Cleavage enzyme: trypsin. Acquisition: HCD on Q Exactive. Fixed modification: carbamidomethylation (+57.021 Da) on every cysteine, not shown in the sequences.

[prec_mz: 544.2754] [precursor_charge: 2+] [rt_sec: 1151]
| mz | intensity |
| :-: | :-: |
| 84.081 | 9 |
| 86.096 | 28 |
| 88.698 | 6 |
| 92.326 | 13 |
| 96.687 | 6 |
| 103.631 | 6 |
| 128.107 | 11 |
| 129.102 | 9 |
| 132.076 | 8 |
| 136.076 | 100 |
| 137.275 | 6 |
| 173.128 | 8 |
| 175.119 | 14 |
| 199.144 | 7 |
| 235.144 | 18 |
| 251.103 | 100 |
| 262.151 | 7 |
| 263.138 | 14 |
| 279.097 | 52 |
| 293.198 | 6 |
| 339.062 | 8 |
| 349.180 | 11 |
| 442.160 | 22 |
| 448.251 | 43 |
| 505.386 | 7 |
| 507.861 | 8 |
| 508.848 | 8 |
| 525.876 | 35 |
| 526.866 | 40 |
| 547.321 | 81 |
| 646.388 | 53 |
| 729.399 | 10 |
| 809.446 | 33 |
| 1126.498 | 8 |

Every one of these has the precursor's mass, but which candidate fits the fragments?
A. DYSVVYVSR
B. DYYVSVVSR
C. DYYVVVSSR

Select C (DYYVVVSSR). b and y ions with a match: 4 for A, 7 for B and 9 for C.

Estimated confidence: 99%
Identified fragments: a2 = 251.103; immonium Y = 136.076; y5 = 547.321; y6 = 646.388; b2 = 279.097; y4 = 448.251; y7 = 809.446; b3 = 442.160; internal YV-CO = 235.144; internal YV = 263.138; y1 = 175.119; y3 = 349.180; internal VV = 199.144; y2 = 262.151